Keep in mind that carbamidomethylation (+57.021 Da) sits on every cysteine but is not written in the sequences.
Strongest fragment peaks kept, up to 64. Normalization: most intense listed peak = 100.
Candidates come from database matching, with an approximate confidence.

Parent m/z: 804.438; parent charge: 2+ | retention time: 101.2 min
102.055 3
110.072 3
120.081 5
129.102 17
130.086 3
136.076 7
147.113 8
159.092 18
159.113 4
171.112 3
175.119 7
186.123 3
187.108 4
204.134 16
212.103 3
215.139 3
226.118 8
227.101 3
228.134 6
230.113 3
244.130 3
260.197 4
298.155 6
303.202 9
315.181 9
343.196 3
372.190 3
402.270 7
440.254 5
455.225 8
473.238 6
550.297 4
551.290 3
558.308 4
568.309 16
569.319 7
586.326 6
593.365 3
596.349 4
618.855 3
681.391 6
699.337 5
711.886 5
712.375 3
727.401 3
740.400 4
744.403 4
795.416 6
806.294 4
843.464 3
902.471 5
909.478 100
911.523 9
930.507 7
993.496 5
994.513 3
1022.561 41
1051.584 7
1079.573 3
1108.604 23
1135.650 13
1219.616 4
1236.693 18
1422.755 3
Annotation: 102.055 imm. E, 159.113 internal SV-CO, 171.112 internal LG, 175.119 y1+, 187.108 internal SV, 212.103 internal QT-H2O, 215.139 internal TI, 226.118 b3-H2O+, 228.134 internal VQ, 230.113 internal QT, 244.130 b3+, 343.196 internal QTI, 372.190 b4+, 455.225 b5-H2O+, 473.238 b5+, 568.309 b6-H2O+, 586.326 b6+, 618.855 y12++, 681.391 b7-H2O+, 699.337 y7+, 909.478 y9+, 1022.561 y10+, 1135.650 y11+, 1236.693 y12+
Best hit: GSVQTIIPLGEN[Ammonia-loss]GALR (confidence 35%)
Measured neutral mass: 1606.861 Da

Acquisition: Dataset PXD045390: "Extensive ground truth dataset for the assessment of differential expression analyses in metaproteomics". The peptides result from digestion with trypsin. Measured on Orbitrap Exploris 480 (HCD).